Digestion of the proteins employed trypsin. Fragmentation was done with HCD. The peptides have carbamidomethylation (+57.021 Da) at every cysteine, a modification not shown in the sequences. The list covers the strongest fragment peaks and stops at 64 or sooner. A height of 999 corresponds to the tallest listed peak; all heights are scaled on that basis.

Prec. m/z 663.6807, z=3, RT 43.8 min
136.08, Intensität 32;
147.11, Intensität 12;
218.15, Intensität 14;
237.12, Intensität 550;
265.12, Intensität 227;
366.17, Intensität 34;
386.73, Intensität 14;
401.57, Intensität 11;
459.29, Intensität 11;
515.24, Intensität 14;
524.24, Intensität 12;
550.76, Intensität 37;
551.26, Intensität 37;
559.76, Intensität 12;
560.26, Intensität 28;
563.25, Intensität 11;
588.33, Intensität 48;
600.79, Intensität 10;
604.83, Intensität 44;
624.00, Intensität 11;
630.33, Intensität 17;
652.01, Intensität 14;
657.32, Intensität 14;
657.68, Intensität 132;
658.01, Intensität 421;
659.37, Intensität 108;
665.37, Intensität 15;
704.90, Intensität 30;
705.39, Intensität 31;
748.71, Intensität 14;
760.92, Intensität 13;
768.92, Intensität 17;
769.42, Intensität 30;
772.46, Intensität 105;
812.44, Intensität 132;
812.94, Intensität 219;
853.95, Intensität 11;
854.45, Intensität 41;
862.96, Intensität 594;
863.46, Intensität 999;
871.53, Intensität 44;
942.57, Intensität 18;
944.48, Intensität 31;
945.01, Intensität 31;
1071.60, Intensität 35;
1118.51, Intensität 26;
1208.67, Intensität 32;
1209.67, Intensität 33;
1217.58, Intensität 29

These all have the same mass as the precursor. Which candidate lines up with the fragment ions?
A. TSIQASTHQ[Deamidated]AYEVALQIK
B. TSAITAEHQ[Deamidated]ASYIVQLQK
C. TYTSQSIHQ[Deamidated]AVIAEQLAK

C fits best.

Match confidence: very high
Ion assignments: 147.11: y1, 218.15: y2, 459.29: y4, 588.33: y5, 659.37: y6, 772.46: y7, 386.73: y7++, 871.53: y8, 942.57: y9, 1071.60: y10, 1208.67: y11, 604.83: y11++, 704.90: y13++, 768.92: y14++, 812.44: y15++, 862.96: y16++, 265.12: b2, 366.17: b3, 524.24: b9++, 1118.51: b10, 559.76: b10++, 1217.58: b11, 854.45: y16-NH3++, 563.25: b5-H2O, 515.24: b9-H2O++, 550.76: b10-H2O++, 600.79: b11-NH3++, 657.32: b12-NH3++, 237.12: a2, 657.68: prec-H2O+++, 658.01: prec-NH3+++, 136.08: Y immonium, 551.26: b10-H2O++ iso1, 705.39: y13++ iso1, 769.42: y14++ iso1, 812.94: y15++ iso1, 863.46: y16++ iso1, 1209.67: y11 iso1